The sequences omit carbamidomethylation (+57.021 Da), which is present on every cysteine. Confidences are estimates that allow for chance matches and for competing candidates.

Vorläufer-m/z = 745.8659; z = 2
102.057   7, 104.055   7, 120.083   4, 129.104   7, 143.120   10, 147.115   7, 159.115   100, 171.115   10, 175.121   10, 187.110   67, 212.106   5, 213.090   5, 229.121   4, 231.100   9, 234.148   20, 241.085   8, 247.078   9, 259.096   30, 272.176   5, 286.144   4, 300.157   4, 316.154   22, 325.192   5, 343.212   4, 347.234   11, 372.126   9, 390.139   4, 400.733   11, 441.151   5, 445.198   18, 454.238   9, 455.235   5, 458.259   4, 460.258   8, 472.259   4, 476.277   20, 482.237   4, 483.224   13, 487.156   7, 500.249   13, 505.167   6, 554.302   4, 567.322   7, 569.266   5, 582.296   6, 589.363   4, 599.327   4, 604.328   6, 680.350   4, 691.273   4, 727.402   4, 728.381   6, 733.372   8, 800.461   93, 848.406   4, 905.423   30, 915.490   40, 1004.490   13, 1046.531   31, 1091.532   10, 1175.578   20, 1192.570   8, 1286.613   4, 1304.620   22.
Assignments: 102.057 (immonium E), 104.055 (immonium M), 129.104 (y1-H2O), 147.115 (y1), 159.115 (a2), 187.110 (b2), 212.106 (int. PN), 213.090 (int. DP), 229.121 (int. VE), 231.100 (int. EE-CO), 234.148 (y2), 241.085 (int. EE-H2O), 247.078 (int. MD), 259.096 (int. EE), 316.154 (b3), 325.192 (int. PNI), 347.234 (y3), 372.126 (int. EEM-H2O), 390.139 (int. EEM), 400.733 (y7^2), 445.198 (b4), 454.238 (int. PNIE), 476.277 (y4), 505.167 (int. EEMD), 567.322 (int. PNIEI), 589.363 (y5), 691.273 (b6), 800.461 (y7), 915.490 (y8), 1046.531 (y9), 1175.578 (y10), 1286.613 (y11-H2O), 1304.620 (y11)
Putative peptide: SVEEMDPNIEISK
Reliability: 99%
Modified residues: none
Molecular formula: C62H103N15O25S
Calculated mass: 1489.6970 Da
Mass error: +13.6 ppm
Intensity explained: 74%
Bonds covered: 10 of 12
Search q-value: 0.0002
From protein: Sugar-phosphatase (yidA, A0AAW9JZ61)
Order not shown by the fragments: S1-V2, P7-N8
Likely also present: GLETSVGDEGGFAPR, 2+, precursor 746.37. Ions: 171.115 (b2), 175.121 (y1), 272.176 (y2), 300.157 (b3), 343.212 (y3), 604.328 (y6), 733.372 (y7), 848.406 (y8), 905.423 (y9), 1004.490 (y10), 1091.532 (y11), 1192.570 (y12)

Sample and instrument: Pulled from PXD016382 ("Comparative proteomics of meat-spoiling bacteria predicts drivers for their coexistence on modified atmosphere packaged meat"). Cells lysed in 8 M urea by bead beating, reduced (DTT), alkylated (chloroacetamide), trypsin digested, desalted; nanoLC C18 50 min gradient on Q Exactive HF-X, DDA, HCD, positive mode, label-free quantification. Cleaved with trypsin. Acquired on Q Exactive HF-X with HCD.